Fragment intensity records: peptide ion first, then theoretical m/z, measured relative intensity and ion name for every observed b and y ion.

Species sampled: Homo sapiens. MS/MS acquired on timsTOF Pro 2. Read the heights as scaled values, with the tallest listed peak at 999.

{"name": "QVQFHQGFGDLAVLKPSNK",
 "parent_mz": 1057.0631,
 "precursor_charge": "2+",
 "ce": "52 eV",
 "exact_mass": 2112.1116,
 "mz_values": [356.193, 445.241, 640.320, 686.420, 768.379, 785.488, 825.400, 856.525, 969.609, 1084.636, 1328.638, 1345.747],
 "intensity_values": [999, 912, 530, 912, 808, 756, 712, 721, 209, 643, 339, 365],
 "annotation": ["b3", "y4", "b5", "y6", "b6", "y7", "b7", "y8", "y9", "y10", "b12", "y13"]}

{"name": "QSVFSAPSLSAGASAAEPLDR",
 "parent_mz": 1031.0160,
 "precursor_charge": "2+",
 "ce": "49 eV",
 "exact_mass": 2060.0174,
 "mz_values": [315.166, 500.283, 620.304, 629.325, 700.362, 771.400, 858.432, 929.469, 986.490, 1057.527, 1144.559, 1257.643, 1441.728, 1599.797],
 "intensity_values": [930, 645, 669, 569, 423, 146, 361, 546, 699, 999, 469, 845, 515, 753],
 "annotation": ["b3", "y4", "b6", "y5", "y6", "y7", "y8", "y9", "y10", "y11", "y12", "y13", "y15", "y17"]}

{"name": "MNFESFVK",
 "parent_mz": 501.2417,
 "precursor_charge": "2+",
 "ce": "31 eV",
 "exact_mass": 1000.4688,
 "mz_values": [393.159, 393.250, 480.282, 522.202, 609.324, 756.393, 870.436],
 "intensity_values": [492, 726, 411, 492, 999, 961, 483],
 "annotation": ["b3", "y3", "y4", "b4", "y5", "y6", "y7"]}

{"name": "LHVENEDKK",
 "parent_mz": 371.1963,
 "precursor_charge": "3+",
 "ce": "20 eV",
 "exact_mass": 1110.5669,
 "mz_values": [275.208, 350.219, 381.685, 431.219, 479.261, 499.749, 519.277, 593.304, 633.320, 762.363, 837.374, 861.431],
 "intensity_values": [447, 739, 960, 716, 403, 932, 879, 629, 999, 600, 192, 562],
 "annotation": ["y2", "b3", "y6++", "y7++", "b4", "y8++", "y4", "b5", "y5", "y6", "b7", "y7"]}

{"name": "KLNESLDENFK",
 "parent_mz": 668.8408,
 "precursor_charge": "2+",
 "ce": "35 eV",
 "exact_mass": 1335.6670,
 "mz_values": [294.181, 485.272, 537.267, 685.388, 765.378, 800.415, 852.410, 929.457, 981.452, 1043.500, 1190.569],
 "intensity_values": [369, 99, 327, 365, 999, 459, 265, 256, 336, 336, 251],
 "annotation": ["y2", "b4", "y4", "b6", "y6", "b7", "y7", "b8", "y8", "b9", "b10"]}

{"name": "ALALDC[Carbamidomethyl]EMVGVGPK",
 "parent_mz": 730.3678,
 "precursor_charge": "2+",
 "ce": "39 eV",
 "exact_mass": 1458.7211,
 "mz_values": [185.128, 256.166, 301.187, 400.255, 457.277, 556.345, 687.386, 773.350, 816.428, 904.390, 976.459, 1091.486, 1159.549, 1204.570, 1275.607],
 "intensity_values": [171, 834, 999, 609, 987, 775, 183, 225, 467, 502, 810, 479, 473, 550, 384],
 "annotation": ["b2", "b3", "y3", "y4", "y5", "y6", "y7", "b7", "y8", "b8", "y9", "y10", "b11", "y11", "y12"]}

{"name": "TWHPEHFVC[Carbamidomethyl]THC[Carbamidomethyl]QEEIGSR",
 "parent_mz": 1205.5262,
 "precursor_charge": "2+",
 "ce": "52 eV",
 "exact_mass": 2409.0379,
 "mz_values": [425.193, 651.289, 690.342, 978.431, 1115.490, 1376.568],
 "intensity_values": [841, 929, 639, 447, 570, 999],
 "annotation": ["b3", "b5", "y6", "y8", "y9", "y11"]}